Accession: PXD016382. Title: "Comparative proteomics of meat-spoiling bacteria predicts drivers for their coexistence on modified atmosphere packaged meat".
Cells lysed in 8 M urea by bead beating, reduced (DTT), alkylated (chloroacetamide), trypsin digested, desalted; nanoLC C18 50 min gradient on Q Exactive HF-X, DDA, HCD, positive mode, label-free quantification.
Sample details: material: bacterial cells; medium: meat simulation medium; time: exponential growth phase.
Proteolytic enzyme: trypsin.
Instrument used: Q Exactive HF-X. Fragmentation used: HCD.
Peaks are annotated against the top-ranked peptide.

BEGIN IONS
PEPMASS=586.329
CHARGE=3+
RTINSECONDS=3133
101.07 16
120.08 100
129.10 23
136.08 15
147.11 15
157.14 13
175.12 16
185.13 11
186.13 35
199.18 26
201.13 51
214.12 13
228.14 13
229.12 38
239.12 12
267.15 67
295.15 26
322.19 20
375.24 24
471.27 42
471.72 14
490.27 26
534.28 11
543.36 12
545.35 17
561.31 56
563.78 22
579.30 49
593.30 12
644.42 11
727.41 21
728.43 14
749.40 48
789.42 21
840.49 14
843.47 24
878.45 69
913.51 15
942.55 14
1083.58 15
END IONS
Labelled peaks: 175.12 (y1); 375.24 (y3); 490.27 (y4); 561.31 (y5); 789.42 (y7); 727.41 (b7); 840.49 (b8); 1083.58 (b10); 101.07 (imm Q)
Best match: LKLDADAIQDIAN(deam)SLR 0.98
Formula: C75H129N21O27; Calculated monoisotopic mass: 1755.9367 Da; Explained intensity: 20%; Backbone bonds with an ion: 8 of 15; Source protein: Gamma-glutamyl phosphate reductase (proA, A0AB35FXQ0); Residues: 68-83; Precursor neutral mass: 1755.965 Da; Stretches of unproven order: L1-A7, S14-L15